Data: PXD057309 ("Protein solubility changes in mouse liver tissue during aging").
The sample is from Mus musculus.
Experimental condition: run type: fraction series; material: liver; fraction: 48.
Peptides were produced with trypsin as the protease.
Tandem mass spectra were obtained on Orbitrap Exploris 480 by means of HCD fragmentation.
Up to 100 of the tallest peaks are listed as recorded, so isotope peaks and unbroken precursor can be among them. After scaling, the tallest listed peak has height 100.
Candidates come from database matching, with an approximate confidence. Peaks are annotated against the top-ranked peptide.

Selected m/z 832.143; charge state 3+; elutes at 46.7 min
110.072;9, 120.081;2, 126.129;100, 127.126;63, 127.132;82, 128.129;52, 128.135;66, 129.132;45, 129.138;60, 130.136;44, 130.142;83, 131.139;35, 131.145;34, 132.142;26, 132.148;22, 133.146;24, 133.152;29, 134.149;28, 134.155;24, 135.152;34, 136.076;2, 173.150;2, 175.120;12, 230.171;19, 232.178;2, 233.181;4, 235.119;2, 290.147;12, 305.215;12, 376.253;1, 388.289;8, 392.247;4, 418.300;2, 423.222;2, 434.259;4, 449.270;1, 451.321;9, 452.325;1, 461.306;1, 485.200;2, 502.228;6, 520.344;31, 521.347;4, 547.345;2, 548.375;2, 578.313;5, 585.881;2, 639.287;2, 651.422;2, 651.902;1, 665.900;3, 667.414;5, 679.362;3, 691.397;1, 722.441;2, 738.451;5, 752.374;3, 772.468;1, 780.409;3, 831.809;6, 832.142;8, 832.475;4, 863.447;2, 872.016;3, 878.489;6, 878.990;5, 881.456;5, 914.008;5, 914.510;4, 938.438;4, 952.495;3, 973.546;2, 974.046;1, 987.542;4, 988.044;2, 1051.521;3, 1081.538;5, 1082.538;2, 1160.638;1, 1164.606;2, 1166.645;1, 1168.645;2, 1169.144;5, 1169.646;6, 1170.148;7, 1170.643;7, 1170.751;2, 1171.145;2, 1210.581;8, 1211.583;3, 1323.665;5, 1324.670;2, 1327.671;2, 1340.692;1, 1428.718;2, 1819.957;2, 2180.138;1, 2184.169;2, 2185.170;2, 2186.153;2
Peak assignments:
| m/z | ion |
|---|---|
| 110.072 | imm(H) |
| 126.129 | reporter ion |
| 127.126 | reporter ion |
| 127.132 | reporter ion |
| 128.129 | reporter ion |
| 128.135 | reporter ion |
| 129.132 | reporter ion |
| 129.138 | reporter ion |
| 130.136 | reporter ion |
| 130.142 | reporter ion |
| 131.139 | reporter ion |
| 131.145 | reporter ion |
| 132.142 | reporter ion |
| 132.148 | reporter ion |
| 133.146 | reporter ion |
| 133.152 | reporter ion |
| 134.149 | reporter ion |
| 134.155 | reporter ion |
| 135.152 | reporter ion |
| 136.076 | imm(Y) |
| 175.120 | y1 |
| 290.147 | y2 |
| 305.215 | whole tag |
| 434.259 | b1 |
| 485.200 | y4-NH3 |
| 502.228 | y4 |
| 547.345 | b2 |
| 639.287 | y5 |
| 665.900 | b6^2 |
| 722.441 | b7^2 |
| 752.374 | y6 |
| 872.016 | b10^2 |
| 938.438 | y8 |
| 1051.521 | y9 |
| 1160.638 | b15^2 |
| 1164.606 | y10 |
| 1327.671 | y11 |
| 1428.718 | y12 |
Proposed sequence: [TMTpro]-ELSK[TMTpro]TYIIGELHPDDR
Match probability: 0.90
Share of listed intensity explained: 79%
Backbone bonds with an ion: 12 of 15
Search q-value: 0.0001
Taxon: Mus musculus
Stretches of unproven order: S3-K4, G9-E10, P13-D14